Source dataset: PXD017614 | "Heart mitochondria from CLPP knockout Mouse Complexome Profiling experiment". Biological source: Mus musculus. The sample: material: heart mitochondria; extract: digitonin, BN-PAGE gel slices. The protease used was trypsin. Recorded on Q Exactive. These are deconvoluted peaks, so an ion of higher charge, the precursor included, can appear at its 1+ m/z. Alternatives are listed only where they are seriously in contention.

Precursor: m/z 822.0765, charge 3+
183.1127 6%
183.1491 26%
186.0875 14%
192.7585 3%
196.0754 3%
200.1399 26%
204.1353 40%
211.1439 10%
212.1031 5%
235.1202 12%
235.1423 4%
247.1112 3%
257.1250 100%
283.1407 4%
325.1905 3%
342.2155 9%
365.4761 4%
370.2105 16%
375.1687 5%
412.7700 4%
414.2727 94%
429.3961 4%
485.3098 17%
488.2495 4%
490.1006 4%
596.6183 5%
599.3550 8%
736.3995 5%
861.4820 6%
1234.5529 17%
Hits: {"AANLYASSPHSEFLDYVNAPIGK": "90%"}
Mods: none
Theoretical neutral mass: 2463.2070 Da
Intensity explained: 77%
Cleavages seen: 7 of 22
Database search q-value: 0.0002
Ions assigned: y2 204.1353 | y4 414.2727 | y5 485.3098 | y6 599.3550 | y8 861.4820 | b3 257.1250 | b4 370.2105 | a4 342.2155 | internal PI-CO 183.1491 | internal AN 186.0875 | internal PI 211.1439 | internal PH 235.1202 | internal NAP 283.1407